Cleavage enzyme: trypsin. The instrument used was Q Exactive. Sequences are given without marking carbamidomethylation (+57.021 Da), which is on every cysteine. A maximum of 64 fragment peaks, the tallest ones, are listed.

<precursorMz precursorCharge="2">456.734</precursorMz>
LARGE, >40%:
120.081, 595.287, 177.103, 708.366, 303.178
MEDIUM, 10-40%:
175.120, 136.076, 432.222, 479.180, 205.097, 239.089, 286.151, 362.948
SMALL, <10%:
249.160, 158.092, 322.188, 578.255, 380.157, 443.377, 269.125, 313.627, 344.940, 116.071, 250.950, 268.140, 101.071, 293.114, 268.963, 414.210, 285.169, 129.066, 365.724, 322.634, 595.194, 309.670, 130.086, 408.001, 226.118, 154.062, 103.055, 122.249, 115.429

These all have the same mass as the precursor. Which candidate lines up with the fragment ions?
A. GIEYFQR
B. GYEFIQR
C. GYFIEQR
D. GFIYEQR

Option: D; peptide: GFIYEQR.

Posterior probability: 99%
What each peak is:
mz,ion
101.07,imm Q
120.08,imm F
136.08,imm Y
158.09,y1-NH3
175.12,y1
177.10,a2
205.10,b2
285.17,y2-H2O
286.15,y2-NH3
293.11,YE internal
303.18,y2
414.21,y3-H2O
432.22,y3
578.26,y4-NH3
595.29,y4
708.37,y5